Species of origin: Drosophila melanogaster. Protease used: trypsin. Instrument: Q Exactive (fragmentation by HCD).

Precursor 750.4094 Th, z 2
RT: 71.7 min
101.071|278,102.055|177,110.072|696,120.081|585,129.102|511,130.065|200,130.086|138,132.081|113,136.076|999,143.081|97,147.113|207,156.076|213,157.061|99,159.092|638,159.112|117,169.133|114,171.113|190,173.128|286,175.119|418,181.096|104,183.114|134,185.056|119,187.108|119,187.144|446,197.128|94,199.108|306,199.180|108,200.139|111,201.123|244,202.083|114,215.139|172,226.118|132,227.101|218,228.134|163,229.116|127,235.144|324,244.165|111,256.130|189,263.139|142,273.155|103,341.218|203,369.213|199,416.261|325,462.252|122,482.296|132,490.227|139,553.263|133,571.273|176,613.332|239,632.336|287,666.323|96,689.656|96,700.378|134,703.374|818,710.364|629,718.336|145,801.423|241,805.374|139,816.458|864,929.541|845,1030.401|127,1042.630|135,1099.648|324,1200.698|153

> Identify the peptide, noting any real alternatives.
1. DSPTGLLIATDVAAR: 0.99

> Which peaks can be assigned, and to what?
y8 at 816.458; y9 at 929.541; y7 at 703.374; y1 at 175.119; y4 at 416.261; y11 at 1099.648; y6 at 632.336; internal PTGL at 369.213; internal PTG at 256.130; b6 at 571.273; y12 at 1200.698; y10 at 1042.630; b6-18 at 553.263; internal PTGLL at 482.296; b2-18 at 185.056